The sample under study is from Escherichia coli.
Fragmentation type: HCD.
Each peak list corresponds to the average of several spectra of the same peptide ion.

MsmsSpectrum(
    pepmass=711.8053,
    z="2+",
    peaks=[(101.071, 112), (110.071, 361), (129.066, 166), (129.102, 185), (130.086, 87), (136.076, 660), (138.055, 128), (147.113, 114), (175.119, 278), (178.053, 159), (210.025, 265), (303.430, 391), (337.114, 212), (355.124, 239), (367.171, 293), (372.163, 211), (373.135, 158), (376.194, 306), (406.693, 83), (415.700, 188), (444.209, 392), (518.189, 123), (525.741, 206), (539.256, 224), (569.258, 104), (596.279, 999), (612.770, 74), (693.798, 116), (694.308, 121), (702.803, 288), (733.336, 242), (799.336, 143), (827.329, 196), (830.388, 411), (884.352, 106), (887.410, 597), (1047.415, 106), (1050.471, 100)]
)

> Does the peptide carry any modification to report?
Yes. Modification(s): cyclisation to pyroglutamate on Q1.

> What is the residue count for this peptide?
It has 14 residues.

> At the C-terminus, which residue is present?
Arginine, symbol R.

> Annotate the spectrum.
* 596.279 = y6
* 136.076 = immonium Y
* 887.410 = y9
* 830.388 = y8
* 444.209 = y9^2
* 110.071 = immonium H
* 376.194 = y4
* 367.171 = y7^2
* 702.803 = precursor-18^2
* 175.119 = y1
* 733.336 = y7
* 355.124 = b4-18
* 539.256 = y5
* 525.741 = y10^2
* 827.329 = b8
* 415.700 = y8^2
* 373.135 = b4
* 799.336 = a8
* 518.189 = b5-18
* 884.352 = b9
* 1047.415 = b10
* 569.258 = y11^2
* 1050.471 = y10
* 406.693 = y8-18^2
* 612.770 = y12^2

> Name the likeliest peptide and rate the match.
{"Q[Gln->pyro-Glu]SSSYGPHGYGSGR": "99%"}